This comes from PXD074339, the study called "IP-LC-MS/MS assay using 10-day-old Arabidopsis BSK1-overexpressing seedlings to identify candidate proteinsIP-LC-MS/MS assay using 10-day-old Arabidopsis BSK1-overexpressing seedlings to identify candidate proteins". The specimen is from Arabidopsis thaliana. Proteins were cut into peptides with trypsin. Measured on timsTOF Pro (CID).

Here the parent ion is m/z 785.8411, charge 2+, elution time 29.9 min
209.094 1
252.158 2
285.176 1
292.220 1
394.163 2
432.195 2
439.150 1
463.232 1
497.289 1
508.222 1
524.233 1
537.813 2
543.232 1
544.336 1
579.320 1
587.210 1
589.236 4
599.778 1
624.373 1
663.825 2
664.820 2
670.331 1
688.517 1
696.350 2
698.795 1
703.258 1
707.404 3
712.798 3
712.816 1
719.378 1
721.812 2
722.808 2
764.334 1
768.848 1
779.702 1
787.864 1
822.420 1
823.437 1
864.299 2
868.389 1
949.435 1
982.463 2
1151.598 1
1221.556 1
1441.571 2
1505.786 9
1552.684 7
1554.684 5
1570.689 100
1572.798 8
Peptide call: C[+39.9949]TKSEC[+57.0215]DYFLHK, 0.40; alternatively other, 0.60
Neutral mass: 1569.668 Da
Fragment assignments: 544.336 y4; 589.236 b5; 599.778 y9^2; 663.825 y10^2; 707.404 y5; 712.798 b11^2; 822.420 y6; 864.299 b7; 982.463 y7; 1570.689 p